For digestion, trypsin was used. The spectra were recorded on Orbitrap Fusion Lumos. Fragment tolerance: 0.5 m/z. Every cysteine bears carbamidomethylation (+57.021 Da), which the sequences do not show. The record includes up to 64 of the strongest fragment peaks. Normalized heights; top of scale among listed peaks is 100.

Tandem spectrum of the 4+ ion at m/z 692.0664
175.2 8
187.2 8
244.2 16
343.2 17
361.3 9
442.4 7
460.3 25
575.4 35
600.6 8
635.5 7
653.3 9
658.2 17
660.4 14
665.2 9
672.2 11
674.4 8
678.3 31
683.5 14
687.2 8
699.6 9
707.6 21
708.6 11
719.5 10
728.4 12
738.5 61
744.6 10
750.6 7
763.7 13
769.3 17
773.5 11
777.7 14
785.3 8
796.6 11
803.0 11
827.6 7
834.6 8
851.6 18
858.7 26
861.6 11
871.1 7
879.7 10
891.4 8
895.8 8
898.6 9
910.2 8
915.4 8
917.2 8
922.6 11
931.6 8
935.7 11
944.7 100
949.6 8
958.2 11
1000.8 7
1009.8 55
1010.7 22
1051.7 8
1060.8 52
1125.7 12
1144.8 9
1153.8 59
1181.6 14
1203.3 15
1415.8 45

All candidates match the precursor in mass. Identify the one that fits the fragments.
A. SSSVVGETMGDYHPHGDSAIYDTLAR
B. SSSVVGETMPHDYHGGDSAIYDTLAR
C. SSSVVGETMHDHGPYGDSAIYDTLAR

SSSVVGETMGDYHPHGDSAIYDTLAR, labeled A.

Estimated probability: 99%
Assigned peaks:
y1 or b2 175.2
b3-H2O 244.2
b4-H2O 343.2
b4 361.3
y4 or b5 460.3
y5 575.4
y13-H2O++ 699.6
y19+++ 707.6
y6 738.5
y20+++ 750.6
y7 851.6
y8 922.6
y17++ 944.7
b19++ 958.2
y9 or y18++ 1009.8
y19-H2O++ 1051.7
y19++ 1060.8
y21-H2O++ or b22-H2O++ 1144.8
y21++ or b22++ 1153.8
y11 1181.6
y22++ 1203.3
y13 1415.8